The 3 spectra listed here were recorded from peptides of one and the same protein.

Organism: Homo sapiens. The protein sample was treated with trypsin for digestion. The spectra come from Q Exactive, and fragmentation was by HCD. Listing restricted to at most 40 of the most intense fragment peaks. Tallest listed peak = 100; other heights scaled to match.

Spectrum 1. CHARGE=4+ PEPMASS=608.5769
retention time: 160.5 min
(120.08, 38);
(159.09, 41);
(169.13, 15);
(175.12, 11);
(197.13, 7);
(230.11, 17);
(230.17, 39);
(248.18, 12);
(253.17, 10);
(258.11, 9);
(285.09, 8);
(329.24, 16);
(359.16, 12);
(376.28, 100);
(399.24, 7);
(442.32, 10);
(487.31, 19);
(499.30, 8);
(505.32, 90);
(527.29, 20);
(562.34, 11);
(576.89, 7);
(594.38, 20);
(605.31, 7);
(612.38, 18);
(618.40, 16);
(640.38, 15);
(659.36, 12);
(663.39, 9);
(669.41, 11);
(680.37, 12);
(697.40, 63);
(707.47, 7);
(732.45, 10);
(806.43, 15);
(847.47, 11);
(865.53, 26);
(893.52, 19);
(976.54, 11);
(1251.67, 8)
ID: LREQLGPVTQEFWDNLEK[TMT6plex]
Confidence in the match: 0.99
Identified fragments: y1 = 376.28 | y2 = 505.32 | b6 = 697.40 | immonium W = 159.09 | whole tag = 230.17 | immonium F = 120.08 | a8 = 865.53 | b4 = 527.29 | y2-H2O = 487.31 | b8 = 893.52 | a5 = 612.38 | internal TQ = 230.11 | y3 = 618.40 | b5 = 640.38 | internal PV-CO = 169.13 | b6-NH3 = 680.37 | internal TQE = 359.16 | y5 = 847.47 | a6 = 669.41 | y4 = 732.45 | y2++ = 253.17 | internal EQ = 258.11 | b11 = 1251.67 | a4 = 499.30 | b3 = 399.24 | internal PV = 197.13

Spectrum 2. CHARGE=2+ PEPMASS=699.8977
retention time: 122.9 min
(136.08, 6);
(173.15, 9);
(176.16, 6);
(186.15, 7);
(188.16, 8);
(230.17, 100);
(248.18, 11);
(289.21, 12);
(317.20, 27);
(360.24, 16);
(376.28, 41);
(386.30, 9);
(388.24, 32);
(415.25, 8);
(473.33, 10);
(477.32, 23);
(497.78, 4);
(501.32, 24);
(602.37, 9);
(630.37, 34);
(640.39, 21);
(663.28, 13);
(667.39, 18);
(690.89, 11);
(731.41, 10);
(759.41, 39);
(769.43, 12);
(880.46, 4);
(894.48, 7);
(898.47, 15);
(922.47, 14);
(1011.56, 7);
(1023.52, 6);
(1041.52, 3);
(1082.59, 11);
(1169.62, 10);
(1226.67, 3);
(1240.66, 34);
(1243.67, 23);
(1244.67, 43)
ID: [TMT6plex]-SALEEYTK[TMT6plex]
Confidence in the match: 0.99
Identified fragments: whole tag = 230.17 | y1 = 376.28 | b5 = 759.41 | b4 = 630.37 | b2 = 388.24 | b1 = 317.20 | b3 = 501.32 | y2 = 477.32 | y3 = 640.39 | a2 = 360.24 | y5 = 898.47 | b6 = 922.47 | a1 = 289.21 | y4 = 769.43 | y7 = 1082.59 | precursor-H2O++ = 690.89 | a5 = 731.41 | a3 = 473.33 | a4 = 602.37 | y6 = 1011.56 | a6 = 894.48 | b7 = 1023.52 | immonium Y = 136.08 | y5-H2O = 880.46

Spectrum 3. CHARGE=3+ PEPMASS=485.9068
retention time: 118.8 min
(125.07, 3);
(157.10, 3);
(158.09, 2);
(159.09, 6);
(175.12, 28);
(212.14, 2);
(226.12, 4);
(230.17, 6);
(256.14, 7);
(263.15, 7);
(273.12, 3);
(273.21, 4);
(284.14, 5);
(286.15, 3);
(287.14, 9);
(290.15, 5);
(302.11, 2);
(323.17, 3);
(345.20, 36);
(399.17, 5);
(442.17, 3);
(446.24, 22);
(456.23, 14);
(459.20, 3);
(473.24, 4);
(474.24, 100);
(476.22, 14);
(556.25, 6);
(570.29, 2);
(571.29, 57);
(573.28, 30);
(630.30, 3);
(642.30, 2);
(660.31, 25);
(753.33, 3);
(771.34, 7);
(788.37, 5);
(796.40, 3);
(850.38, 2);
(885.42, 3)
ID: [TMT6plex]-DEPPQSPWDR
Confidence in the match: 0.99
Identified fragments: b2 = 474.24 | b3 = 571.29 | b1 = 345.20 | y4 = 573.28 | y1 = 175.12 | y5 = 660.31 | a2 = 446.24 | y3 = 476.22 | b2-H2O = 456.23 | y4++ = 287.14 | internal PW-CO = 256.14 | y6-NH3 = 771.34 | immonium W = 159.09 | whole tag = 230.17 | internal PWD = 399.17 | y2 = 290.15 | internal PW = 284.14 | y6 = 788.37 | internal PQ = 226.12 | y3-NH3 = 459.20 | y2-NH3 = 273.12 | b5 = 796.40 | y7 = 885.42 | internal PPQ = 323.17 | y5-H2O = 642.30 | y1-NH3 = 158.09 | internal WD = 302.11

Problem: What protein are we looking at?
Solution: Apolipoprotein A-I (APOA1, P02647).

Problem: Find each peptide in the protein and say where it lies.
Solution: DEPPQSPWDR (25-34), LREQLGPVTQEFWDNLEK (84-101), SALEEYTK (255-262).

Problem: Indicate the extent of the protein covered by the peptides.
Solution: The coverage comes to 36 of 267 residues, or 13%.